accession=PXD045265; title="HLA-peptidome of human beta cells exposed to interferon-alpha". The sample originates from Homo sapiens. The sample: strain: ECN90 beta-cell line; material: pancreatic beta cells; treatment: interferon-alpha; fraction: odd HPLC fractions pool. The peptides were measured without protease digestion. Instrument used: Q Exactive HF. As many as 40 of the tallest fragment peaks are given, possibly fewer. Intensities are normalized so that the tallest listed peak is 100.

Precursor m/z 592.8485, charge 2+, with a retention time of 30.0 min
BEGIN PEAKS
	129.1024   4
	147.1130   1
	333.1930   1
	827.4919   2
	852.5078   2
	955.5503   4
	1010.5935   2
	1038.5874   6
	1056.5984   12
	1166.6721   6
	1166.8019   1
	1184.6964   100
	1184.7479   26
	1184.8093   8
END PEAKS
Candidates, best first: {"KTQGPRALWK": "99%"}
Mods: none
Formula: C54H89N17O13
Matched intensity: 76%
Bond coverage: 5 of 9
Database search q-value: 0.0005
Measured neutral mass: 1183.682 Da
Residues whose order the peaks leave open: G4-L8
Assigned peaks:
- 129.10: y1-H2O
- 147.11: y1
- 333.19: y2
- 827.49: y7
- 852.51: b8
- 955.55: y8
- 1010.59: a9
- 1038.59: b9
- 1056.60: y9
- 1184.70: prec